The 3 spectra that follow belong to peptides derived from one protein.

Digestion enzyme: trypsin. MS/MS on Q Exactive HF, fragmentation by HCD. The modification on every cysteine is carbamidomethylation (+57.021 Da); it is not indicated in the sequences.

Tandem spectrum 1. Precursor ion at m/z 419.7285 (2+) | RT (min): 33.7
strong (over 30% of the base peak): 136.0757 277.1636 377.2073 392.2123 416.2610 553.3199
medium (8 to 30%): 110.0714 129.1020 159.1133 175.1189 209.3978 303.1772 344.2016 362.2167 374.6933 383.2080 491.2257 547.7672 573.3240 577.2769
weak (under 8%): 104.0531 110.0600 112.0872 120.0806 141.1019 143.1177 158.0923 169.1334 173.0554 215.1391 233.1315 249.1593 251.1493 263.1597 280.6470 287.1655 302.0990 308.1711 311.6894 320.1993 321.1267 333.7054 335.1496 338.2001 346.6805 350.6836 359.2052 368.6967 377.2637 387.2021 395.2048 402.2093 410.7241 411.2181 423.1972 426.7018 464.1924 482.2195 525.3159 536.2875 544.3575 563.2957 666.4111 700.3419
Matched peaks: 416.2610 y3+ | 277.1636 y4++ | 553.3199 y4+ | 175.1189 y1+ | 362.2167 y6++ | 110.0714 H immonium | 303.1772 y2+ | 423.1972 b4+ | 411.2181 prec-NH3++ | 410.7241 prec-H2O++ | 333.7054 y5++ | 308.1711 int. GIH | 536.2875 b5+ | 112.0872 R-NH3 immonium | 158.0923 y1-NH3+ | 173.0554 b2+ | 395.2048 a4+
Peptide candidates:
- DGIHLQR [0.99]

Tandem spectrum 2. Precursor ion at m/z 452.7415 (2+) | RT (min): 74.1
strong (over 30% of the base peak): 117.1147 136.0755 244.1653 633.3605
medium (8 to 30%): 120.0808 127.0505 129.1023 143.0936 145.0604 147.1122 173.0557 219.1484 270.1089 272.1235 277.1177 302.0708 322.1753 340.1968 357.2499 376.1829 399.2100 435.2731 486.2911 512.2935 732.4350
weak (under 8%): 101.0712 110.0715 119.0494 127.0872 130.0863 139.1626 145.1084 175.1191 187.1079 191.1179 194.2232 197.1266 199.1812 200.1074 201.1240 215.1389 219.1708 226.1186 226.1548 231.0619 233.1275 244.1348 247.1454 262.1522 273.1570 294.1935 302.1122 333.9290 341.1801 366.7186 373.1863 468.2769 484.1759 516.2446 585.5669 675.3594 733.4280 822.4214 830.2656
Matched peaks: 244.1653 y2+ | 633.3605 y5+ | 486.2911 y4+ | 120.0808 F immonium | 357.2499 y3+ | 732.4350 y6+ | 272.1235 b3+ | 173.0557 b2+ | 129.1023 y1-H2O+ | 277.1177 int. FE | 219.1484 int. VF-CO | 147.1122 y1+ | 145.0604 a2+ | 226.1548 y2-H2O+ | 130.0863 y1-NH3+ | 247.1454 int. VF | 366.7186 y6++ | 468.2769 y4-H2O+
Peptide candidates:
- GDVFELPK [0.99]

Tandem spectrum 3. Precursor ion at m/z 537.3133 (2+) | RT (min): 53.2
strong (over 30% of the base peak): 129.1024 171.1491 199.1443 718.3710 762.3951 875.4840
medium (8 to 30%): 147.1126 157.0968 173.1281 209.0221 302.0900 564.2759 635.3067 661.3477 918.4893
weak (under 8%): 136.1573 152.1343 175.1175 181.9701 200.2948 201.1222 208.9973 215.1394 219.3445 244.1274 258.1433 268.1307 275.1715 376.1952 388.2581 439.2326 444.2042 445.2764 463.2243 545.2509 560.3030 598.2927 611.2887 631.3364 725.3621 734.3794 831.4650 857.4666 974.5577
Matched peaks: 171.1491 a2+ | 875.4840 y8+ | 199.1443 b2+ | 129.1024 y1-H2O+ | 762.3951 y7+ | 661.3477 y6+ | 147.1126 y1+ | 974.5577 y9+ | 445.2764 y4+ | 857.4666 y8-H2O+ | 201.1222 y2-NH3+ | 560.3030 y5+ | 215.1394 int. LT
Peptide candidates:
- VVLTTDNIAK [0.99]
Probable co-eluting peptide: GVSLSNELQK, 2+, precursor 537.79. Ions: 157.0968 b2+ | 244.1274 b3+ | 275.1715 y2+ | 388.2581 y3+ | 631.3364 y5+ | 718.3710 y6+ | 918.4893 y8+

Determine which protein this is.
GTP diphosphokinase (BSQ49_06605, A0A3S6QPB9, Liquorilactobacillus hordei).

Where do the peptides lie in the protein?
GDVFELPK (402-409), VVLTTDNIAK (511-520), DGIHLQR (717-723).

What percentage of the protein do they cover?
Of 742 residues, they cover 25 (3%).